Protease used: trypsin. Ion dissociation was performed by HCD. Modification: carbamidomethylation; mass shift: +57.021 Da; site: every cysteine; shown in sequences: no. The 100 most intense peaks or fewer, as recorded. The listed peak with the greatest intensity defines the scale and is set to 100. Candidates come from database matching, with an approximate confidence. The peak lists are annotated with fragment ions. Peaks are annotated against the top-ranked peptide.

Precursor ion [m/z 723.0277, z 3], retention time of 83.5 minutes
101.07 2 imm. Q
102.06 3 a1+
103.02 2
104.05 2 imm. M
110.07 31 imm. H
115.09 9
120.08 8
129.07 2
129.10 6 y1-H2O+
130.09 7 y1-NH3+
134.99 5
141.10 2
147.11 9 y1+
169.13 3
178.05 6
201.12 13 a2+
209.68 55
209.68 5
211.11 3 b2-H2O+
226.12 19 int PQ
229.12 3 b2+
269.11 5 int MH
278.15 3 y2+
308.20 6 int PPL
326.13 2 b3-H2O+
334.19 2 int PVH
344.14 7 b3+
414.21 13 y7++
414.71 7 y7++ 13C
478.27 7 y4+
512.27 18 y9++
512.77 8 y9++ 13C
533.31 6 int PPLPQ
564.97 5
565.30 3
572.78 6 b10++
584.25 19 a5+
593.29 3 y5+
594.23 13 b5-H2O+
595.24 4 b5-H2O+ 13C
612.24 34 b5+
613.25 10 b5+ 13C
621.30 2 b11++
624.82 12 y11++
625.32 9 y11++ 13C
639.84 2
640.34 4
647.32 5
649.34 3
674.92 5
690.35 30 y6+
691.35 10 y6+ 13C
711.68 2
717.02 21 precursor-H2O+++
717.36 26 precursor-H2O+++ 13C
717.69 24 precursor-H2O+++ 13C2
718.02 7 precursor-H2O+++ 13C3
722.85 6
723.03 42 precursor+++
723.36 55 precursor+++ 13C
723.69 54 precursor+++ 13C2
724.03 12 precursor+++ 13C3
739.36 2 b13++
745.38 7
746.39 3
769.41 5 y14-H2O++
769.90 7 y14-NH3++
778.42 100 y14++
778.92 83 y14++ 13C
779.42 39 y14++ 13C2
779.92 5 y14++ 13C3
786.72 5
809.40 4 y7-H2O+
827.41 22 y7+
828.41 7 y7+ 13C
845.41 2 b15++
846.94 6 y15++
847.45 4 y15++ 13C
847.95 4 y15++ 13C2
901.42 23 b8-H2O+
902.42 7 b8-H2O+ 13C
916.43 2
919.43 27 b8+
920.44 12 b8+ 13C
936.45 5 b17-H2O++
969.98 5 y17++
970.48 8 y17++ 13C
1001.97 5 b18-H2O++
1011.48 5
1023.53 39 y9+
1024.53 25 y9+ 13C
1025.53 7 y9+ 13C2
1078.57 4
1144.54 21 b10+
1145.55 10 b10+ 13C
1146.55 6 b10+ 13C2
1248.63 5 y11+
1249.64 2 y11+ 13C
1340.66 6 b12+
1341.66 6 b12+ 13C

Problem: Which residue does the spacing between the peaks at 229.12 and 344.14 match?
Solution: Here the gap is 115.02, a match for aspartate (D) with its residue mass of 115.03.

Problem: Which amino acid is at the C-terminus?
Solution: K (lysine).

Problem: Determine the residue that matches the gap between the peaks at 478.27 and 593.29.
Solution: The step is 115.02; aspartate (D) has residue mass 115.03 and matches it.

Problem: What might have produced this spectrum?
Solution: EVDMHPPLPQPVHPDVTMK (confidence 99%)

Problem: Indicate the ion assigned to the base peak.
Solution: The m/z 778.42 peak is y14++, meaning the last 14 residues (PPLPQPVHPDVTMK), charge 2+.

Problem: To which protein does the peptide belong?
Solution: E3 SUMO-protein ligase PIAS3 (PIAS3, Q9Y6X2), residues 112 to 130.

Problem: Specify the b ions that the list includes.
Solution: b2, b3, b5, b8, b10, b11, b12, b13 and b15.